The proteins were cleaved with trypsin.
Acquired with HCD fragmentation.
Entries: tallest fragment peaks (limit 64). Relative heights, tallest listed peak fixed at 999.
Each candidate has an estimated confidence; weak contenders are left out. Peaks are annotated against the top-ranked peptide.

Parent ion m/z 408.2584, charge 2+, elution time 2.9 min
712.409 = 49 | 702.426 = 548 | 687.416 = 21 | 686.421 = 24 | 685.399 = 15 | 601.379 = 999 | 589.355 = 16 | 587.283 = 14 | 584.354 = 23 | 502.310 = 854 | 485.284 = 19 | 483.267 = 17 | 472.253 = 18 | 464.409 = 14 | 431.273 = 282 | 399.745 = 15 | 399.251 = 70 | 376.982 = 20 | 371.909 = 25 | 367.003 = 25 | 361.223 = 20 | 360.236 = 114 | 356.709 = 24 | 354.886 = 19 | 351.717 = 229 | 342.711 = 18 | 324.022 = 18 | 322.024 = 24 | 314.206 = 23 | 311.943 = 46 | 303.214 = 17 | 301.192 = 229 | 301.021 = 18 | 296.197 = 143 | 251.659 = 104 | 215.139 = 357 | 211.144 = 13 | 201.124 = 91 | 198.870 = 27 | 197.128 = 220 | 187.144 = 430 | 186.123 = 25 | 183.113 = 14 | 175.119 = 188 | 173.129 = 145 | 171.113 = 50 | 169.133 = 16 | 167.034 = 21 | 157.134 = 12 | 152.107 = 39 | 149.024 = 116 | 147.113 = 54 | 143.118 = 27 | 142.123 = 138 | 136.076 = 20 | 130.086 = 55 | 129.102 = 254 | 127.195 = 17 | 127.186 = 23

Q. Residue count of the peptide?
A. Residue count: 8.

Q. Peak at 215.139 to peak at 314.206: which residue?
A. Delta = 99.067; match: valine (V) (residue mass 99.068).

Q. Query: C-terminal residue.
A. Arginine (R).

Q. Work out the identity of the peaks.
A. [(175.119, "y1 +R"), (303.214, "y2 +K"), (360.236, "y3 +G"), (431.273, "y4 +A"), (502.310, "y5 +A"), (251.659, "y5++"), (601.379, "y6 +V"), (301.192, "y6++"), (702.426, "y7 +T"), (351.717, "y7++"), (215.139, "b2 +IT"), (314.206, "b3 +V"), (485.284, "y5-NH3"), (584.354, "y6-NH3"), (685.399, "y7-NH3"), (342.711, "y7-H2O++"), (197.128, "b2-H2O"), (296.197, "b3-H2O"), (187.144, "a2"), (399.251, "precursor-H2O++"), (399.745, "precursor-NH3++"), (143.118, "int. VA-CO"), (171.113, "int. VA"), (173.129, "int. TV-CO"), (183.113, "int. TV-H2O"), (186.123, "int. GK"), (201.124, "int. TV")]

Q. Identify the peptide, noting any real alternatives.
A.
1. ITVAAGKR - very strong, 98%

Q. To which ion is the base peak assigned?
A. Ion: y6. m/z: 601.379. Corresponds to the last 6 residues (VAAGKR), charge 1+.

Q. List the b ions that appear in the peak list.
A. b2 and b3.

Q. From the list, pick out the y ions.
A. y1, y2, y3, y4, y5, y6 and y7.

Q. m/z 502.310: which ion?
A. The peak at m/z 502.310 belongs to y5, i.e. the last 5 residues (AAGKR), charge 1+.